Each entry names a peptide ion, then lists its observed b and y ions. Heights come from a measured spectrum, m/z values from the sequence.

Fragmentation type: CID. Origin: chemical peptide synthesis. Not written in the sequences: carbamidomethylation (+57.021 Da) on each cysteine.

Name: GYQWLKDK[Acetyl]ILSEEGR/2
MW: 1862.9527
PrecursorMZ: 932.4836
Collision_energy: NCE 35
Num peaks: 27
349.151 90 b3
361.183 110 y3
490.226 150 y4
535.230 190 b4
577.258 490 y5
608.830 70 y10++
648.314 220 b5
665.372 40 y11++
690.342 529 y6
758.412 160 y12++
776.409 30 b6
803.426 320 y7
822.441 130 y13++
891.436 250 b7
903.973 20 y14++
973.531 519 y8
1061.542 150 b8
1088.558 999 y9
1174.625 210 b9
1216.653 909 y10
1287.710 200 b10
1329.737 410 y11
1374.742 50 b11
1503.784 70 b12
1515.817 160 y12
1632.827 70 b13
1689.848 10 b14

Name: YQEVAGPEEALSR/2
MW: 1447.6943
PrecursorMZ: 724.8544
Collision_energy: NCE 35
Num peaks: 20
262.151 30 y2
292.129 240 b2
375.235 30 y3
421.172 200 b3
446.272 50 y4
520.240 220 b4
575.315 30 y5
579.293 10 y11++
591.277 290 b5
643.323 30 y12++
648.299 100 b6
801.410 290 y7
858.432 999 y8
874.394 20 b8
929.469 769 y9
1003.437 30 b9
1028.537 270 y10
1074.474 20 b10
1157.580 400 y11
1187.558 40 b11

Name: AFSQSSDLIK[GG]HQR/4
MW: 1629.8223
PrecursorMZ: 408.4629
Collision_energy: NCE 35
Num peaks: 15
219.113 100 b2
220.622 20 y3++
303.178 60 y2
341.691 30 y4++
370.872 30 y8+++
398.233 60 y5++
399.883 340 y9+++
442.569 20 y10+++
454.775 110 y6++
471.580 999 y11+++
512.288 150 y7++
521.235 150 b5
555.804 60 y8++
599.320 230 y9++
663.350 10 y10++

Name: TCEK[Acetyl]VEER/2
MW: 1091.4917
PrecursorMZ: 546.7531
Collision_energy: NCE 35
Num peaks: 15
175.119 50 y1
262.086 280 b2
304.162 240 y2
391.128 130 b3
416.214 20 y6++
433.204 509 y3
459.697 30 b7++
496.229 240 y7++
532.273 500 y4
561.234 200 b4
660.302 230 b5
702.378 390 y5
789.345 110 b6
831.421 999 y6
918.387 70 b7

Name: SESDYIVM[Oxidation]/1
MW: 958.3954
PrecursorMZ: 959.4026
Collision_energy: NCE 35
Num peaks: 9
378.206 171 y3
419.141 24 b4
541.269 85 y4
582.204 195 b5
656.296 49 y5
695.288 877 b6
743.328 122 y6
794.357 999 b7
872.371 24 y7

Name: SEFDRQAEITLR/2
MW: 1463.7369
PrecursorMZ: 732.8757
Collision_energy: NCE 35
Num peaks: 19
217.082 20 b2
288.203 30 y2
389.251 60 y3
493.791 999 y8++
502.335 390 y4
551.304 30 y9++
589.278 20 b10++
624.838 659 y10++
631.377 90 y5
635.278 90 b5
689.360 30 y11++
702.414 190 y6
763.337 30 b6
830.473 180 y7
834.374 60 b7
963.417 350 b8
1076.501 100 b9
1177.548 50 b10
1290.632 110 b11

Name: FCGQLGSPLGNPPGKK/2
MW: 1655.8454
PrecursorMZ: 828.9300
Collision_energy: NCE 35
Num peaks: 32
275.208 34 y2
308.106 69 b2
332.229 23 y3
365.128 34 b3
429.282 103 y4
454.272 23 y9++
493.186 69 b4
497.788 34 y10++
526.335 562 y5
582.840 57 y12++
606.270 92 b5
640.378 103 y6
663.292 57 b6
675.380 195 y14++
697.399 241 y7
750.324 80 b7
755.396 149 y15++
810.483 999 y8
847.377 23 b8
907.536 517 y9
960.461 46 b9
994.568 172 y10
1017.482 46 b10
1051.589 597 y11
1131.525 264 b11
1164.674 172 y12
1228.578 46 b12
1292.732 23 y13
1349.754 103 y14
1382.652 34 b14
1509.784 46 y15
1510.747 46 b15

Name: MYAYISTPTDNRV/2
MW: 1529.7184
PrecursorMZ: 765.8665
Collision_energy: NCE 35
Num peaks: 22
295.111 60 b2
366.148 130 b3
388.230 40 y3
501.764 40 y9++
503.257 20 y4
529.212 150 b4
583.296 10 y10++
604.305 20 y5
618.815 60 y11++
642.296 350 b5
700.346 130 y12++
701.358 999 y6
707.327 170 b12++
729.328 140 b6
802.405 300 y7
830.375 110 b7
889.437 829 y8
1002.521 360 y9
1028.476 20 b9
1143.503 40 b10
1165.585 120 y10
1236.622 100 y11